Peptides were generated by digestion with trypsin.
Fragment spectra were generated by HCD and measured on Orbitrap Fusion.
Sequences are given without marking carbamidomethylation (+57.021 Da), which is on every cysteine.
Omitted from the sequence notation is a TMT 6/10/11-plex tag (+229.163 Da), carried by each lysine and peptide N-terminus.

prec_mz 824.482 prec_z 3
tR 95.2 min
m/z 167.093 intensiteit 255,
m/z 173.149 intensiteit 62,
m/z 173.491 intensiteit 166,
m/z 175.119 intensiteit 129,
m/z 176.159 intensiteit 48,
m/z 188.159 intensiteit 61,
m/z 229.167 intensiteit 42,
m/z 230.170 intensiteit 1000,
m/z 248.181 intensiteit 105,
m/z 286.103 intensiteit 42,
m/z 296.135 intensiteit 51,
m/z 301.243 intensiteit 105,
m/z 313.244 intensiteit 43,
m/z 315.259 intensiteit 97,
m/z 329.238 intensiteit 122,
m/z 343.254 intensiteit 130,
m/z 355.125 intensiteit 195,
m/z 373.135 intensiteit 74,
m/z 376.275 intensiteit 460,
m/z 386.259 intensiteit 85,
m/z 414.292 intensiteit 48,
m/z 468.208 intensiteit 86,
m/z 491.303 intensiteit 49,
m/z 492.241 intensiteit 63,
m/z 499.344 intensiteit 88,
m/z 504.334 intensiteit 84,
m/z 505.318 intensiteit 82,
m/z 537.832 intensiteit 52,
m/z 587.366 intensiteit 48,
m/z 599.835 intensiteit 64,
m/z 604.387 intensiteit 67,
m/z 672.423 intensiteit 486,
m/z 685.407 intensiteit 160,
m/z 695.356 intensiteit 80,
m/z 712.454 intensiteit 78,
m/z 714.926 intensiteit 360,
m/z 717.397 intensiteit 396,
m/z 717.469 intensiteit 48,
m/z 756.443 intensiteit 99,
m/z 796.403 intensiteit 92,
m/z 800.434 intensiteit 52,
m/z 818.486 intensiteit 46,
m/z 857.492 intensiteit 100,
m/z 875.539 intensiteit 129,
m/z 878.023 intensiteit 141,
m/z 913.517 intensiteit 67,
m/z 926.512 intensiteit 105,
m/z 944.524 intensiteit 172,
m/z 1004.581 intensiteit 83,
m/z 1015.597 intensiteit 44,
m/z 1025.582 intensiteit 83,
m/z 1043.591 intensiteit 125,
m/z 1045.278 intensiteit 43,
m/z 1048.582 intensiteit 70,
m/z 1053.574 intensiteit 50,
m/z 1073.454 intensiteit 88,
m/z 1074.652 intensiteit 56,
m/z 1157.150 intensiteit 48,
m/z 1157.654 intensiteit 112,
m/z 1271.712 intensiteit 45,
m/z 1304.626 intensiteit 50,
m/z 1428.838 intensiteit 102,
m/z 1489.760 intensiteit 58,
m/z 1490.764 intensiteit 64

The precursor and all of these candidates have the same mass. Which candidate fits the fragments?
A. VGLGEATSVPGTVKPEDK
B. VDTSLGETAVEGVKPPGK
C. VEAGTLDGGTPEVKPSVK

A, peptide VGLGEATSVPGTVKPEDK. For the b and y ions, the match counts are 18 for A, 3 for B and 3 for C.

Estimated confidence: 0.99
Fragment assignments: 230.170 -> whole tag | 301.243 -> a1 | 329.238 -> b1 | 376.275 -> y1 | 386.259 -> b2 | 491.303 -> y2 | 499.344 -> b3 | 537.832 -> y5++ | 587.366 -> y6++ | 685.407 -> b5 | 712.454 -> internal PGTVK | 714.926 -> y9++ | 717.397 -> y4 | 756.443 -> b6 | 857.492 -> b7 | 878.023 -> b14++ | 926.512 -> b8-H2O | 944.524 -> b8 | 1015.597 -> a9 | 1025.582 -> b9-H2O | 1043.591 -> b9 | 1048.582 -> b17++ | 1074.652 -> y5 | 1428.838 -> y9
Another precursor seems to contribute: LAEQELIETSER, 2+, precursor 823.94. Ions: 175.119 -> y1 | 414.292 -> b2 | 492.241 -> y4 | 800.434 -> b5 | 913.517 -> b6 | 1304.626 -> y11